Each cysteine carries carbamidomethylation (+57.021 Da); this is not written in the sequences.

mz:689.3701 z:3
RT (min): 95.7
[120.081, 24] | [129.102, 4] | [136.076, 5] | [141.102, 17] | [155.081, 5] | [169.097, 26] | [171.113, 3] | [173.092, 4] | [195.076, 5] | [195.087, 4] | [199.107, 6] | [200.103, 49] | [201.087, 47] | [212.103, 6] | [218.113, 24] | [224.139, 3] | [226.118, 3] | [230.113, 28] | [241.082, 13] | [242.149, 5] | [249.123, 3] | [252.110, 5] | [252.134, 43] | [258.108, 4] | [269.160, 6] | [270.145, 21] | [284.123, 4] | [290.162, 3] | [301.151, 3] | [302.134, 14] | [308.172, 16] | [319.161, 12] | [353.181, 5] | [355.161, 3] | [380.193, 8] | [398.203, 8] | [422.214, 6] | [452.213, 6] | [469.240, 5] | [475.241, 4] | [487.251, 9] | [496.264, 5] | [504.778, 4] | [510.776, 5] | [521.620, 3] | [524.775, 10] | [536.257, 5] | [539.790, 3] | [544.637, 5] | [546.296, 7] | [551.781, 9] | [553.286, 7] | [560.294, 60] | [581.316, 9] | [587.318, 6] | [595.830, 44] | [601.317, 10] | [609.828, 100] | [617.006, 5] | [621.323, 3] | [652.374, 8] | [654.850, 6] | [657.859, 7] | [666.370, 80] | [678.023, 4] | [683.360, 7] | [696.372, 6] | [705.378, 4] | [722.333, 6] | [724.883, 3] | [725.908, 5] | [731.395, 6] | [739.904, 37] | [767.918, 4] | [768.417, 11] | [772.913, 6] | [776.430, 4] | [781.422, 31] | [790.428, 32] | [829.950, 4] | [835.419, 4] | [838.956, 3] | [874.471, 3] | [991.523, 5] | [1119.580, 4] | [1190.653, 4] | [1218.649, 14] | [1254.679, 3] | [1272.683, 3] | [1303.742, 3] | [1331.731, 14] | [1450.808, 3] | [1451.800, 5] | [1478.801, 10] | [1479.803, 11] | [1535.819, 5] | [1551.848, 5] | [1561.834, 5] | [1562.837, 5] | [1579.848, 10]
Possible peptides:
1) LGHNNWLRQVLFTPATQA (almost certain)
Modified residues: none
Elemental formula: C94H144N28O25
Share of listed intensity explained: 77%
Cleavages seen: 15 of 17
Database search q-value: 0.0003
Cleavage: one end was not made by the enzyme
Order not fixed by the main ion series: L1-G2, Q17-A18
What each peak is:
120.081,immonium F
141.102,internal PA-CO
155.081,internal AT-H2O
169.097,internal PA
171.113,b2
173.092,internal AT
195.087,internal GH
199.107,internal TP
200.103,y2-H2O
201.087,y2-NH3
212.103,internal TQ-H2O
218.113,y2
230.113,internal TQ
249.123,internal FT
252.110,internal HN
252.134,internal TPA-H2O
270.145,internal TPA
290.162,b3-H2O
301.151,y3-H2O
302.134,y3-NH3
308.172,b3
319.161,y3
398.203,internal PATQ
422.214,b4
469.240,y5-H2O
487.251,y5
496.264,b8(2+)
536.257,b5
551.781,b9-NH3(2+)
560.294,b9(2+)
601.317,b10-NH3(2+)
609.828,b10(2+)
657.859,b11-NH3(2+)
666.370,b11(2+)
683.360,p-H2O(3+)
722.333,b6
731.395,b12-NH3(2+)
739.904,b12(2+)
781.422,b13-H2O(2+)
790.428,b13(2+)
829.950,b14-H2O(2+)
835.419,b7
838.956,b14(2+)
874.471,b15(2+)
991.523,b8
1119.580,b9
1190.653,a10
1218.649,b10
1303.742,a11
1331.731,b11
1450.808,a12
1451.800,a12+i
1478.801,b12
1479.803,b12+i
1551.848,a13
1561.834,b13-H2O
1562.837,b13-H2O+i
1579.848,b13

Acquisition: Protein digestion was performed with trypsin. These are HCD spectra acquired on Orbitrap Exploris 480.